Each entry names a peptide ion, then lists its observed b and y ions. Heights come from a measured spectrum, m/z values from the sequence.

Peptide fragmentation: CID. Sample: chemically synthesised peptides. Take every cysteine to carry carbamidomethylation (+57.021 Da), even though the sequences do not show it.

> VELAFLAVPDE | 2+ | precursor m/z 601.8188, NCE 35
BEGIN PEAKS
263.09; I=4 [y2]
342.20; I=6 [b3]
360.14; I=94 [y3]
413.24; I=3 [b4]
459.21; I=51 [y4]
530.25; I=27 [y5]
560.31; I=33 [b5]
643.33; I=37 [y6]
673.39; I=30 [b6]
744.43; I=56 [b7]
790.40; I=6 [y7]
843.50; I=100 [b8]
861.44; I=2 [y8]
940.55; I=1 [b9]
1055.58; I=6 [b10]
END PEAKS

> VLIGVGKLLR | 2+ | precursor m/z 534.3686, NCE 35
BEGIN PEAKS
175.12; I=2 [y1]
213.16; I=16 [b2]
288.20; I=2 [y2]
326.24; I=2 [b3]
343.24; I=3 [y6 2+]
371.75; I=15 [y7 2+]
383.27; I=6 [b4]
401.29; I=6 [y3]
428.29; I=100 [y8 2+]
482.33; I=5 [b5]
484.83; I=27 [y9 2+]
529.38; I=4 [y4]
586.40; I=40 [y5]
685.47; I=9 [y6]
742.49; I=47 [y7]
780.53; I=2 [b8]
855.58; I=31 [y8]
893.62; I=3 [b9]
END PEAKS

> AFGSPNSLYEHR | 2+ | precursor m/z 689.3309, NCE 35
BEGIN PEAKS
219.11; I=5 [b2]
276.13; I=3 [b3]
312.18; I=15 [y2]
363.17; I=8 [b4]
441.22; I=14 [y3]
459.73; I=2 [y7 2+]
460.22; I=2 [b5]
508.25; I=70 [y8 2+]
551.77; I=17 [y9 2+]
574.26; I=3 [b6]
580.28; I=60 [y10 2+]
604.28; I=36 [y4]
653.81; I=23 [y11 2+]
661.29; I=7 [b7]
717.37; I=10 [y5]
774.38; I=4 [b8]
804.40; I=16 [y6]
918.44; I=9 [y7]
937.44; I=3 [b9]
1015.50; I=100 [y8]
1066.48; I=4 [b10]
1102.53; I=4 [y9]
1159.55; I=20 [y10]
1203.54; I=9 [b11]
END PEAKS

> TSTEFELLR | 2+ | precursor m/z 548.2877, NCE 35
BEGIN PEAKS
175.12; I=2 [y1]
189.09; I=5 [b2]
288.20; I=6 [y2]
401.29; I=12 [y3]
419.18; I=5 [b4]
454.25; I=17 [y7 2+]
497.76; I=2 [y8 2+]
530.33; I=100 [y4]
566.25; I=2 [b5]
677.40; I=30 [y5]
695.29; I=2 [b6]
806.44; I=12 [y6]
808.37; I=4 [b7]
907.49; I=27 [y7]
921.46; I=4 [b8]
END PEAKS

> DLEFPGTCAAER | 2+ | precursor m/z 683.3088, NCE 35
BEGIN PEAKS
229.12; I=7 [b2]
358.16; I=22 [b3]
375.20; I=2 [y3]
431.20; I=11 [y8 2+]
446.24; I=2 [y4]
505.23; I=53 [b4]
569.25; I=6 [y10 2+]
602.28; I=2 [b5]
606.27; I=3 [y5]
707.31; I=1 [y6]
760.35; I=2 [b7]
764.34; I=4 [y7]
861.39; I=100 [y8]
991.42; I=1 [b9]
1008.46; I=19 [y9]
1062.46; I=1 [b10]
1137.50; I=3 [y10]
1191.50; I=1 [b11]
END PEAKS

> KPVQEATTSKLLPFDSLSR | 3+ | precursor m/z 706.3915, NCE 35
BEGIN PEAKS
325.22; I=2 [b3]
411.21; I=12 [y7 2+]
428.23; I=1 [b8 2+]
453.28; I=1 [b4]
462.27; I=11 [y4]
467.75; I=3 [y8 2+]
471.75; I=1 [b9 2+]
535.80; I=4 [b10 2+]
577.29; I=5 [y5]
582.32; I=2 [b5]
588.34; I=2 [y10 2+]
592.34; I=27 [b11 2+]
631.86; I=5 [y11 2+]
648.88; I=80 [b12 2+]
653.36; I=4 [b6]
682.38; I=8 [y12 2+]
697.41; I=15 [b13 2+]
724.36; I=4 [y6]
732.91; I=1 [y13 2+]
754.41; I=4 [b7]
768.43; I=2 [y14 2+]
770.94; I=3 [b14 2+]
821.42; I=100 [y7]
828.45; I=12 [b15 2+]
832.95; I=3 [y15 2+]
855.46; I=7 [b8]
871.97; I=1 [b16 2+]
896.98; I=6 [y16 2+]
928.51; I=1 [b17 2+]
934.50; I=20 [y8]
942.49; I=10 [b9]
946.51; I=7 [y17 2+]
972.03; I=2 [b18 2+]
995.04; I=20 [y18 2+]
1047.58; I=11 [y9]
1070.58; I=6 [b10]
1183.67; I=1 [b11]
1296.75; I=2 [b12]
END PEAKS

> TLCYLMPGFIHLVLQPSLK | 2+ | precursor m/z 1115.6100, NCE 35
BEGIN PEAKS
444.28; I=10 [y4]
538.23; I=2 [b4]
572.34; I=1 [y5]
651.32; I=5 [b5]
685.42; I=4 [y6]
724.93; I=5 [y13 2+]
782.36; I=4 [b6]
784.49; I=5 [y7]
790.46; I=5 [y14 2+]
847.00; I=2 [y15 2+]
893.97; I=2 [b15 2+]
897.58; I=4 [y8]
928.53; I=4 [y16 2+]
1008.54; I=6 [y17 2+]
1034.64; I=10 [y9]
1042.56; I=3 [b18 2+]
1065.09; I=3 [y18 2+]
1083.50; I=8 [b9]
1147.72; I=6 [y10]
1196.58; I=2 [b10]
1294.79; I=2 [y11]
1333.64; I=3 [b11]
1351.81; I=4 [y12]
1446.73; I=3 [b12]
1448.86; I=100 [y13]
1545.80; I=6 [b13]
1579.90; I=19 [y14]
1658.88; I=6 [b14]
1692.99; I=4 [y15]
1786.94; I=14 [b15]
1856.05; I=1 [y16]
END PEAKS

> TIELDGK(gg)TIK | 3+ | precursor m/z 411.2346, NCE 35
BEGIN PEAKS
147.11; I=8 [y1]
215.14; I=39 [b2]
260.20; I=5 [y2]
302.19; I=3 [y4 2+]
330.71; I=16 [y5 2+]
344.18; I=7 [b3]
361.24; I=9 [y3]
388.22; I=7 [y6 2+]
436.23; I=6 [b7 2+]
444.76; I=30 [y7 2+]
457.27; I=2 [b4]
486.75; I=3 [b8 2+]
509.28; I=100 [y8 2+]
543.30; I=7 [b9 2+]
565.82; I=15 [y9 2+]
572.29; I=5 [b5]
603.38; I=1 [y4]
629.31; I=2 [b6]
660.40; I=5 [y5]
775.43; I=5 [y6]
871.45; I=1 [b7]
END PEAKS

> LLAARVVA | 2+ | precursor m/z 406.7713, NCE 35
BEGIN PEAKS
189.12; I=2 [y2]
227.18; I=46 [b2]
293.69; I=3 [y6 2+]
298.21; I=4 [b3]
312.71; I=3 [b6 2+]
350.23; I=2 [y7 2+]
362.25; I=48 [b7 2+]
369.25; I=2 [b4]
444.29; I=2 [y4]
515.33; I=8 [y5]
525.35; I=1 [b5]
586.37; I=100 [y6]
624.42; I=5 [b6]
699.45; I=2 [y7]
723.49; I=6 [b7]
END PEAKS